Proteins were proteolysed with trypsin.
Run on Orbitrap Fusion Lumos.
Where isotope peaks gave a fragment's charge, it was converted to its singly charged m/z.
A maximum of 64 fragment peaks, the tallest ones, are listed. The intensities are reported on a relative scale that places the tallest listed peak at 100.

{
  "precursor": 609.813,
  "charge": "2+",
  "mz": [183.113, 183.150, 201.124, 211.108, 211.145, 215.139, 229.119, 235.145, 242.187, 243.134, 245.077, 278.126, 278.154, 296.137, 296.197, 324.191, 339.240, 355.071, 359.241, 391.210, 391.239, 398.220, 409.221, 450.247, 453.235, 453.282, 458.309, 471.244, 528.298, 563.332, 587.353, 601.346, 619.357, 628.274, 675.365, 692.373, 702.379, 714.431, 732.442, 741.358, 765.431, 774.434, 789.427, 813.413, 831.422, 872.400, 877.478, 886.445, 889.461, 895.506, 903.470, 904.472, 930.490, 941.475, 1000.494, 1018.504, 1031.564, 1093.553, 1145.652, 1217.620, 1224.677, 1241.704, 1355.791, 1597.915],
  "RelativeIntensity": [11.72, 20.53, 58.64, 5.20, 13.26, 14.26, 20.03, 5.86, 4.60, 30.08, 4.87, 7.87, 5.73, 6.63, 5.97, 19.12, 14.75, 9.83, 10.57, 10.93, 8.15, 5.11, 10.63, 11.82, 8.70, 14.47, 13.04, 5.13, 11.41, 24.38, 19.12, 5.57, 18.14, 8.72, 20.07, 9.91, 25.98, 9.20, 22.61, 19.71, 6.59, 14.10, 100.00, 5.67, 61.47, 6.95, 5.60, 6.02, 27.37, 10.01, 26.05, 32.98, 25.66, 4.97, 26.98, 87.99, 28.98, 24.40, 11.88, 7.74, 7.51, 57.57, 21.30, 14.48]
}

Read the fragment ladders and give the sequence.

A neutral mass of 1217.611 Da follows from the precursor at m/z 609.813 with charge 2+.

y ions read from the C-terminal end; the starting point is water plus a proton (19.018):
y2 278.154: +259.136 = a mass that would fit K + M
y3 391.239: +113.085 = L/I
y4 528.298: +137.059 = H
y5 675.365: +147.067 = F
y6 774.434: +99.069 = V
y7 889.461: +115.027 = D
y8 1018.504: +129.043 = E
Final y -> MH+: 200.11 = a mass that would fit L/I + S, or T + V

Starting from a proton (1.007), the b series reads from the N-terminus:
b2 201.124: +200.117 = a mass that would fit L/I + S, or T + V
b ion 941.475: +740.351 = a gap that this step does not resolve
Remainder from the last b ion to MH+ minus water: 259.13 = a mass that would fit K + M

Partial sequence: [gap 200.117]EDVFHL[gap 259.136]. L = Leu or Ile.

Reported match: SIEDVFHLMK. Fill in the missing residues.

200.117: SI, 200.116 by calculation
259.136: MK, 259.135 by calculation
The whole peptide comes to 1217.611 Da, against 1217.611 measured.

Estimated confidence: firm
Marked peaks: 183.11 -> b2-H2O+; 201.12 -> b2+; 278.15 -> y2+; 391.24 -> y3+; 398.22 -> internal FHL; 471.24 -> b8++; 528.30 -> y4+; 675.37 -> y5+; 774.43 -> y6+; 889.46 -> y7+; 941.48 -> b8+; 1000.49 -> y8-H2O+; 1018.50 -> y8+